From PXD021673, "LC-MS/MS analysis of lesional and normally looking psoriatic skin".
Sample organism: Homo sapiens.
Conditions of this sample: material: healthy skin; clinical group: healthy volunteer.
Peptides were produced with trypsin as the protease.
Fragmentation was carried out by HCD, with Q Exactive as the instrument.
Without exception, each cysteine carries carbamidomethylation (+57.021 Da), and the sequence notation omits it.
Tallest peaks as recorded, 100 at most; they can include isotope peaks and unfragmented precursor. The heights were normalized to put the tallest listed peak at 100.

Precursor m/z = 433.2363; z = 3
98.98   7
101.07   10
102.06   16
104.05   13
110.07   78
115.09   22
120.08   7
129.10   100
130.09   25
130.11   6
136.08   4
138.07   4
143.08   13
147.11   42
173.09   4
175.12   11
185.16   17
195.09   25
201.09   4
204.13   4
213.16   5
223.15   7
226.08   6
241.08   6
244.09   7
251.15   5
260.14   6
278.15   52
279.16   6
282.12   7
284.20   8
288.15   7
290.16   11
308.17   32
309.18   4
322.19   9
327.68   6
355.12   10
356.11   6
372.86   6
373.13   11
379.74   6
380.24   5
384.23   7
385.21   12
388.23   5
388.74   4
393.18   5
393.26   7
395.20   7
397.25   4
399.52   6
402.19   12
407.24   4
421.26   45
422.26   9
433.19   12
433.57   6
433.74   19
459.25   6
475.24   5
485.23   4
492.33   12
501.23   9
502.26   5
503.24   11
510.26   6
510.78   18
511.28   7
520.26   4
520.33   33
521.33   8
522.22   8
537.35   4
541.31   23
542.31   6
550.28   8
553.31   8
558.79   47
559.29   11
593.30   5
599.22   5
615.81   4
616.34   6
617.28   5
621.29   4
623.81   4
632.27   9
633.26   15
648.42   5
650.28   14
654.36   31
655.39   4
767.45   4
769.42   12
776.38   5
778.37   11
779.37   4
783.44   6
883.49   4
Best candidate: HGLLVKQEDMK (0.99)
PTMs: none; Formula: C56H96N16O17S; Monoisotopic mass: 1296.6860 Da; Explained intensity: 59%; Bond coverage: 9 of 10; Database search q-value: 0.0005; Measured neutral mass: 1296.687 Da; Cleavage: one end was not made by the enzyme; Stretches of unproven order: H1-G2
Peaks accounted for:
y1-H2O	129.10
immonium H	110.07
y2	278.15
b4	421.26
y1	147.11
b5	520.33
b3	308.17
y1-NH3	130.09
b2	195.09
b9^2+	510.78
internal LV-CO	185.16
immonium E	102.06
y5-NH3	633.26
y5	650.28
immonium M	104.05
a5	492.33
b3-H2O	290.16
y6	778.37
internal QED	373.13
internal QED-H2O	355.12
immonium Q	101.07
y5-H2O	632.27
b4 iso1	422.26
internal KQED	501.23
internal GLL	284.20
b5 iso1	521.33
y4	522.22
b9^2+ iso1	511.28
a4	393.26
y2 iso1	279.16
y1-H2O iso1	130.11
y2-H2O	260.14
b7-H2O^2+	379.74
internal LV	213.16
b6	648.42
y3	393.18
b9-NH3^2+	502.26
b7-H2O^2+ iso1	380.24
b7^2+	388.74
y6 iso1	779.37
b3 iso1	309.18